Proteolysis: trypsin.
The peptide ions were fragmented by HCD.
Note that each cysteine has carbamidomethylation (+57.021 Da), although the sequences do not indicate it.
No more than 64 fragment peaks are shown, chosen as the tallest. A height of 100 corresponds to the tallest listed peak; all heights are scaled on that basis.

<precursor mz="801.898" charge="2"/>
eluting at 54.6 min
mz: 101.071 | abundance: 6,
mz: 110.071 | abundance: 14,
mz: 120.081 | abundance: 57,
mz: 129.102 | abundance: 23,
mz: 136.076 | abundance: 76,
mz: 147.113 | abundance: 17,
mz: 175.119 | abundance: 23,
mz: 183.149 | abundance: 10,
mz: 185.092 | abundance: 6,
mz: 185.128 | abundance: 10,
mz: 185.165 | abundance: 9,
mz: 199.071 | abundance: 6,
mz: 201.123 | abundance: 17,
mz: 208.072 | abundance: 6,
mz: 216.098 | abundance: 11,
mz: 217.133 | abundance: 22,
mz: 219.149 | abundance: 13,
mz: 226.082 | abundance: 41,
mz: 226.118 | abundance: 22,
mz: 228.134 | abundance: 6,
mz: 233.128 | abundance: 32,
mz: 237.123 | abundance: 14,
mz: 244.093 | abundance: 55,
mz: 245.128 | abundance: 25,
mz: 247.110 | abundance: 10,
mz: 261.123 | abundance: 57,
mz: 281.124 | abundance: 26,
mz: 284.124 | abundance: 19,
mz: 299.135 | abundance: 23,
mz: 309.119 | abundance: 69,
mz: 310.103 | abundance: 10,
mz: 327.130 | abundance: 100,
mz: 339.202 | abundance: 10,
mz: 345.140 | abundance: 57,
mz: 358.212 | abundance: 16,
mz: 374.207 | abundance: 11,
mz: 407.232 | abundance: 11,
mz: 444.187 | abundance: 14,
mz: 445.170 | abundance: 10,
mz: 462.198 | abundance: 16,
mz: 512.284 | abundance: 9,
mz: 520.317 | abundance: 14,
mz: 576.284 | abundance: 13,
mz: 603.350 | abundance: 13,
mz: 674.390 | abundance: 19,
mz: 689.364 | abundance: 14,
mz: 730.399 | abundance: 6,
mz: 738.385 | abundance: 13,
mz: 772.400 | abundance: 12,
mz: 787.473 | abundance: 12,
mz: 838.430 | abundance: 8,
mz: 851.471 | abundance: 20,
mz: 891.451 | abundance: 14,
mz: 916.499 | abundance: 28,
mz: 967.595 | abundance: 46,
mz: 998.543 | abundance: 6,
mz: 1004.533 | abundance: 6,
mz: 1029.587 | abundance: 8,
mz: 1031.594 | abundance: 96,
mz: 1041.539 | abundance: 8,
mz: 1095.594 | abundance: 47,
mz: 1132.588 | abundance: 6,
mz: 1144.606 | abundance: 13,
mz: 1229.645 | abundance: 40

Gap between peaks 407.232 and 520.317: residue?
The separation is 113.085, consistent with leucine or isoleucine (L/I) at residue mass 113.084.

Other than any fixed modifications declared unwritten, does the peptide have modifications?
Yes: oxidation on M9 and oxidation on M11.

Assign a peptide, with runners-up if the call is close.
1. ENTYPFLAM[+15.9949]IM[+15.9949]LK [99%]

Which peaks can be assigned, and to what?
120.081 -> imm. F, 129.102 -> y1-H2O+, 136.076 -> imm. Y, 147.113 -> y1+, 216.098 -> a2+, 226.082 -> b2-H2O+, 244.093 -> b2+, 327.130 -> b3-H2O+, 345.140 -> b3+, 358.212 -> int(PFL), 407.232 -> y3+, 520.317 -> y4+, 576.284 -> int(PFLAM[+15.9949]), 603.350 -> y5-CH4SO+, 674.390 -> y6-CH4SO+, 689.364 -> int(PFLAM[+15.9949]I), 738.385 -> y6+, 787.473 -> y7-CH4SO+, 851.471 -> y7+, 998.543 -> y8+, 1031.594 -> y9-CH4SO+, 1095.594 -> y9+

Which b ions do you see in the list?
b2 and b3.